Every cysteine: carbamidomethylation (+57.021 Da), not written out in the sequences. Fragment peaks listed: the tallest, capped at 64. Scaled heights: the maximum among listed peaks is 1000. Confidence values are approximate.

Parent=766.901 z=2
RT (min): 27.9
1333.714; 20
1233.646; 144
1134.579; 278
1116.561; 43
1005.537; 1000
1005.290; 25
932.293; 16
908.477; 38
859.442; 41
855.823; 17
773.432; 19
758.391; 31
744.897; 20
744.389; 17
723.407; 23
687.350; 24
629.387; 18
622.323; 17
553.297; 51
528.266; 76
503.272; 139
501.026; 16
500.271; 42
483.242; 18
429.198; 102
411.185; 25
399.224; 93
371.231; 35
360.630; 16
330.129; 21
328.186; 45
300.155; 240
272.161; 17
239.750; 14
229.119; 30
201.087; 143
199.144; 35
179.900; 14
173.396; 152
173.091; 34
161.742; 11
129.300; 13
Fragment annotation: 553.297 [y5], 723.407 [y7], 908.477 [y9], 1005.537 [y10], 503.272 [y10²⁺], 1134.579 [y11], 1233.646 [y12], 201.087 [b2], 300.155 [b3], 399.224 [b4], 528.266 [b5], 1116.561 [y11-H2O], 173.091 [a2], 272.161 [a3], 371.231 [a4], 500.271 [a5], 758.391 [prec-NH3²⁺], 199.144 [int VV], 229.119 [int Q[+0.9840]V], 328.186 [int Q[+0.9840]VV]
Interpretation: AQ[+0.9840]VVEPGQAVYAATK 0.98
Theoretical neutral mass: 1531.7882 Da
Bonds covered: 7 of 14
Source protein: 3-oxoacyl-[acyl-carrier-protein] reductase FabG (fabG4, A0A0D8FQT8)
Location: 143-157
Taxon: Ferrimicrobium acidiphilum
Stretches of unproven order: A1-Q2, G7-Q8, A9-V10, Y11-K15

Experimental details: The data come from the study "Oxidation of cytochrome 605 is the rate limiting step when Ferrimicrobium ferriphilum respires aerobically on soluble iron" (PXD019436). Species of origin: Ferrimicrobium acidiphilum DSM 19497. The sample: run type: fraction series; strain: DSM 19497; material: cells; fraction: basic reverse phase fraction 06. Cleavage enzyme: trypsin. The instrument was Orbitrap Fusion, and the fragmentation method was HCD.